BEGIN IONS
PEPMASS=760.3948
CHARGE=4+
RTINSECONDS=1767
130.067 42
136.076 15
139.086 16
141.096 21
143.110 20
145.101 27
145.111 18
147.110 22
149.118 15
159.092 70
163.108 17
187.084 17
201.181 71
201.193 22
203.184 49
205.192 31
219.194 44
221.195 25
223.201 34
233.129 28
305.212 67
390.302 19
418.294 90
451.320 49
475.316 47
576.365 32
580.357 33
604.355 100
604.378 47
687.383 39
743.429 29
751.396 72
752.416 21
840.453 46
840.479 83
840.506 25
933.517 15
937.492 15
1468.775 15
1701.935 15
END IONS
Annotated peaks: [(451.320, "y1 +K(itraq8)"), (580.357, "y2 +E"), (743.429, "y3 +Y"), (840.479, "y4 +P"), (1701.935, "y9"), (418.294, "b1 +(itraq8)-L"), (475.316, "b2 +G"), (604.355, "b3 +E"), (751.396, "b4 +M(ox)"), (937.492, "b5 +W"), (390.302, "a1"), (576.365, "a3"), (136.076, "imm. Y"), (159.092, "imm. W"), (305.212, "intact tag")]
Top hit: (itraq8)-LGEM(ox)WNNTAADDK(itraq8)QPYEK(itraq8)
Match confidence: 99%
Competing matches: -
Modifications: an iTRAQ 8-plex tag on the N-terminus, oxidation on M4, an iTRAQ 8-plex tag on K13 and an iTRAQ 8-plex tag on K18
Elemental formula: C112[13C]21H208N33[15N]3O42S
Precursor mass error: -2.7 ppm
Intensity explained: 50%
Bonds covered: 10 of 17
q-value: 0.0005
Protein's organism: Felis catus
Measured neutral mass: 3037.550 Da

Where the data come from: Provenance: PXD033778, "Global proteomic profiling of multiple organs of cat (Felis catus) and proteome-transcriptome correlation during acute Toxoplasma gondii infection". Taxonomy: Felis catus. Conditions of this sample: time: 7 days post-infection. Proteolysis: trypsin. Source instrument: TripleTOF 5600.